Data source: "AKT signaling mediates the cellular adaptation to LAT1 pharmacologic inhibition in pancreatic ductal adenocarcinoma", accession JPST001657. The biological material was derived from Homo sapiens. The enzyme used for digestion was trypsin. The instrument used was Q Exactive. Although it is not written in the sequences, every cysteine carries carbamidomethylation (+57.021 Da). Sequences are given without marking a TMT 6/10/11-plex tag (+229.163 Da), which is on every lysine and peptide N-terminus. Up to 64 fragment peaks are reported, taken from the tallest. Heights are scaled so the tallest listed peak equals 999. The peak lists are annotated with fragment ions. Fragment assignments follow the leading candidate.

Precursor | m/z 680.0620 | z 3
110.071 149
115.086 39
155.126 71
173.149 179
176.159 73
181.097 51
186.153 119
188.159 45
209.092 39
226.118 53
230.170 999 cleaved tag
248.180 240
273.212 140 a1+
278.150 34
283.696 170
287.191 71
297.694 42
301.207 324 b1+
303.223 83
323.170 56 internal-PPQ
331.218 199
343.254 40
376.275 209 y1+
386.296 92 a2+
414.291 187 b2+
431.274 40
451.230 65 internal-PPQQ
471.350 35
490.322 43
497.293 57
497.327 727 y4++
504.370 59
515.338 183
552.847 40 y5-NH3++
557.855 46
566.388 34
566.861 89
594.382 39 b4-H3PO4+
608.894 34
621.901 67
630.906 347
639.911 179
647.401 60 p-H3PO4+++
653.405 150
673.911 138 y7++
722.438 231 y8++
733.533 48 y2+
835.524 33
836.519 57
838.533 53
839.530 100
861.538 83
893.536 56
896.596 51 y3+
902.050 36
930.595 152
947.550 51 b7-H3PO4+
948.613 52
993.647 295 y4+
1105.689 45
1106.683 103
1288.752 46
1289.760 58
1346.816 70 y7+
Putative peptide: AIT(+79.97)PPQQPYKK
Assignment confidence: confident
Molecular formula: C83[13C]12H156N18[15N]3O25P; Theoretical neutral mass: 2037.1632 Da; Explained intensity: 49%; Bond coverage: 8 of 10; From protein: Cyclin-dependent kinase 12 (CDK12, Q9NYV4); Residues: 690-700; Protein's organism: Homo sapiens; Order taken from the database: P5-Q7